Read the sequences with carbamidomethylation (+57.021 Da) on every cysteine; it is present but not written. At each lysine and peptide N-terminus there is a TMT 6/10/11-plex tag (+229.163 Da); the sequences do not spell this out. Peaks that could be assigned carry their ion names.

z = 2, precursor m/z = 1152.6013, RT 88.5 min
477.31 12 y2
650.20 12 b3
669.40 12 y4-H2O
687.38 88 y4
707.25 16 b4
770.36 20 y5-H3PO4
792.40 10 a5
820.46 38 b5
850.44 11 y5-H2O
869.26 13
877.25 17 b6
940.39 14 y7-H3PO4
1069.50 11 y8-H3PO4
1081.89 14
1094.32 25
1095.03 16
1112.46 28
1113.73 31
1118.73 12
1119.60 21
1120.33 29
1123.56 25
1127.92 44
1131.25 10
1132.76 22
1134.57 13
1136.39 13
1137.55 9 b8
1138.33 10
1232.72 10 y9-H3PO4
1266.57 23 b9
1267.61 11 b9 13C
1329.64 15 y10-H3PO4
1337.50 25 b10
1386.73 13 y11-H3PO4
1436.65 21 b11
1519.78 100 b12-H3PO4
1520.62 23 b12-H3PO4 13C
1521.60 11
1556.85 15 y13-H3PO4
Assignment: EQYGLGPYEAVT[Phospho]PLTK (prob. 99%)
Mods: phosphorylation on T12
Elemental formula: C97[13C]8H165N20[15N]2O33P
Calculated monoisotopic mass: 2303.1856 Da
Error: +1.1 ppm
Explained intensity: 61%
Bonds covered: 10 of 15
Species: Homo sapiens
Precursor neutral mass: 2303.188 Da
Order not shown by the fragments: E1-Y3, P7-Y8, P13-L14, T15-K16

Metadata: Sample origin: Homo sapiens. Conditions of this sample: strain: HEK293T; material: cells; extract: phosphopeptide enrichment (Fe-NTA); fraction: 5. For digestion, trypsin was used. Spectra from Orbitrap Fusion Lumos, fragmentation method CID. Fragment tolerance: 0.5 m/z.